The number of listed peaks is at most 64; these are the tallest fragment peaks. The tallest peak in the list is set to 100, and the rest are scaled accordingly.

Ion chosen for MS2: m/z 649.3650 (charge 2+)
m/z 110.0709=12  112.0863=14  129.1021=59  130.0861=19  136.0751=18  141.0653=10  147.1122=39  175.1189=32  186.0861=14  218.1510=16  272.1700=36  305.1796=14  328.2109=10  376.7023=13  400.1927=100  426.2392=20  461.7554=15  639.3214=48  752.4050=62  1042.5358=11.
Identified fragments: 147.1122 [y1 +K] | 218.1510 [y2 +A] | 305.1796 [y3 +S] | 400.1927 [b4] | 639.3214 [b7 +PAA] | 752.4050 [b8 +I] | 376.7023 [b8 2+] | 426.2392 [b9 2+ +V] | 461.7554 [b10 2+ +A] | 129.1021 [y1-H2O] | 130.0861 [y1-NH3] | 112.0863 [immonium R-NH3]
Putative IDs:
1. RAGDPAAIVAASAK [0.99]
Modified residues: none; Elemental formula: C55H96N18O18; Precursor error: +0.3 ppm; Explained intensity: 75%; Protein: UDP-glucose 4-epimerase (HYPDE_36898, N0BF52); Precursor neutral mass: 1296.715 Da; Order not shown by the fragments: R1-D4, P5-A7

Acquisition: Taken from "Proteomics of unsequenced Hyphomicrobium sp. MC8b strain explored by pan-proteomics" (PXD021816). This sample is of Hyphomicrobium sp. MC8b origin. Recorded for this sample: strain: MC8b; material: cells; medium: mineral minimal medium; time: exponential phase; genome: PRJEB40967. Protein digestion was performed with trypsin. Source instrument: Q Exactive HF.